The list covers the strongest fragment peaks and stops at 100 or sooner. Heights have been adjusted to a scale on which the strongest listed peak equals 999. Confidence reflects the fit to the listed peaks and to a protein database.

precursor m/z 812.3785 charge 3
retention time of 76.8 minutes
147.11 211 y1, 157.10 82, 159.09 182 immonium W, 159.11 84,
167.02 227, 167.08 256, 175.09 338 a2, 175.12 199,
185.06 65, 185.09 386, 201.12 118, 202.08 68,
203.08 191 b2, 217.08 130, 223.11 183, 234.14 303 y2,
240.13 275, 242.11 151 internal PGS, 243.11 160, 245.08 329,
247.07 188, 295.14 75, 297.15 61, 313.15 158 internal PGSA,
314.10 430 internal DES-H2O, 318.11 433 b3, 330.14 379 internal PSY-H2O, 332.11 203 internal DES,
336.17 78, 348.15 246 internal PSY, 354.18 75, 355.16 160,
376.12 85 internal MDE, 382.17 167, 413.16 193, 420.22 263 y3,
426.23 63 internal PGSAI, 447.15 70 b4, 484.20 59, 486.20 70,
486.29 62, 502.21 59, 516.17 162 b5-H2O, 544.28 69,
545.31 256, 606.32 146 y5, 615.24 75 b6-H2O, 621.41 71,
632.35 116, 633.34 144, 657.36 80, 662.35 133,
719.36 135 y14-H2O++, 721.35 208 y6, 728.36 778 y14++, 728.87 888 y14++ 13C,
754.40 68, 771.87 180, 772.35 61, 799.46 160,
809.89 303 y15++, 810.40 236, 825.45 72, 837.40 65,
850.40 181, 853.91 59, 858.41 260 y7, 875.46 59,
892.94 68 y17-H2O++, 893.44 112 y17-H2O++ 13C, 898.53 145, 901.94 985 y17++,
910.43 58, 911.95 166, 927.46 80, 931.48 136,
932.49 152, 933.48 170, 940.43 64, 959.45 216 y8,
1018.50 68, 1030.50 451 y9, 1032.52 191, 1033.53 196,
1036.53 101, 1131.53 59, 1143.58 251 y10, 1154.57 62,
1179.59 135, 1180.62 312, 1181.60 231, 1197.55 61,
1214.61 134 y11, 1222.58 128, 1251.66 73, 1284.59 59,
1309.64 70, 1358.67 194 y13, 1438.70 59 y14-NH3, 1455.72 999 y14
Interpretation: AMDESVPSYPGSAIATHDSVWSK, probability 0.99
Monoisotopic mass: 2434.1111 Da | Matched intensity: 54% | Protein's organism: Rattus norvegicus | Neutral mass: 2434.114 Da

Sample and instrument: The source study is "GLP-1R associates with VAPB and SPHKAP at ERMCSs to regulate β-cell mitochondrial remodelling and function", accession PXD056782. The sample was obtained from Rattus norvegicus. For digestion, trypsin was used. The spectra come from Q Exactive, and fragmentation was by HCD.